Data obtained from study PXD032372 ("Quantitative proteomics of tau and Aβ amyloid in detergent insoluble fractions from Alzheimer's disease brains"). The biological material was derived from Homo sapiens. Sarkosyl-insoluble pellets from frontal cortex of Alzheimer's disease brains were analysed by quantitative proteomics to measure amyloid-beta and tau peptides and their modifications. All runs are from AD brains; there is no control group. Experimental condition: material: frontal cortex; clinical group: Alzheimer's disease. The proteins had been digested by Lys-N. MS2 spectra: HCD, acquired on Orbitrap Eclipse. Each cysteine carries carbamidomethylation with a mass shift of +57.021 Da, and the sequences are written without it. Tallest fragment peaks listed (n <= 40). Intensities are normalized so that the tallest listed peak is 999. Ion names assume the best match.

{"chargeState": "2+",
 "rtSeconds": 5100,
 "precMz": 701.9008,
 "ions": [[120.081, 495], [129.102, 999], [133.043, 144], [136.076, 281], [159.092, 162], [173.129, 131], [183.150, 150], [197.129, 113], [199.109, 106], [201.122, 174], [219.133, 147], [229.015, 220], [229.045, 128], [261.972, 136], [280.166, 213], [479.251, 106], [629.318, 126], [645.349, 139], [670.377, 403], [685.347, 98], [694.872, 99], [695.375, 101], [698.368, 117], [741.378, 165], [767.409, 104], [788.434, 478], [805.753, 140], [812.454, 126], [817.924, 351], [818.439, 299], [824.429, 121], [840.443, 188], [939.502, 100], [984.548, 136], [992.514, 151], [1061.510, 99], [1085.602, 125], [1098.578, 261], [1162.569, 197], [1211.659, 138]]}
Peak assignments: [(120.081, "imm(F)"), (201.122, "y2-H2O"), (219.133, "y2"), (788.434, "b7"), (984.548, "b9"), (1085.602, "b10")]
Plausible peptides: {"KFGNEVIPVTVTV": "90%"}
Modified residues: none
Chemical formula: C65H107N15O19
Error: +0.2 ppm
Backbone bonds with an ion: 4 of 12
Protein match: Acetyl-CoA acetyltransferase, mitochondrial (ACAT1, P24752)
Organism: Homo sapiens
Precursor neutral mass: 1401.787 Da